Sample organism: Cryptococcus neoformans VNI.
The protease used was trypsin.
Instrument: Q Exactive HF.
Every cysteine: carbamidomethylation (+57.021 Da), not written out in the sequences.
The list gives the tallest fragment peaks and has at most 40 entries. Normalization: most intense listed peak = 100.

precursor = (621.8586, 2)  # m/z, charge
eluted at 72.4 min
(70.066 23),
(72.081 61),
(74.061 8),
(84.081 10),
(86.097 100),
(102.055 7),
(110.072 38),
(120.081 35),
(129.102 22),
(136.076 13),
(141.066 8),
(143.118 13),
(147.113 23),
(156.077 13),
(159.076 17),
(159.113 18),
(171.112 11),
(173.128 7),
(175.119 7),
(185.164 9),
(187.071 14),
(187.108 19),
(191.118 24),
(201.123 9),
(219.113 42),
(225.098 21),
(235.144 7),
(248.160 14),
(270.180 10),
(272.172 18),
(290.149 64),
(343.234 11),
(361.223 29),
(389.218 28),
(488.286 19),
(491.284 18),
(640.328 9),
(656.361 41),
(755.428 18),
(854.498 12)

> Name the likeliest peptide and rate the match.
FAAVVVPSEPVK, probability 99%

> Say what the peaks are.
- y1, 147.113
- y3, 343.234
- y6, 656.361
- y7, 755.428
- y8, 854.498
- b2, 219.113
- b3, 290.149
- b4, 389.218
- b5, 488.286
- y1-H2O, 129.102
- a2, 191.118
- a4, 361.223
- int AV-CO, 143.118
- int AV, 171.112
- int AVV, 270.180
- imm P, 70.066
- imm V, 72.081
- imm K-NH3, 84.081
- imm E, 102.055
- imm F, 120.081

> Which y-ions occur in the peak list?
y1, y3, y6, y7 and y8.

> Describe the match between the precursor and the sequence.
Expected m/z 621.8583; deviation +0.5 ppm.

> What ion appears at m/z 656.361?
Assignment for m/z 656.361: y6, i.e. the last 6 residues (PSEPVK), charge 1+.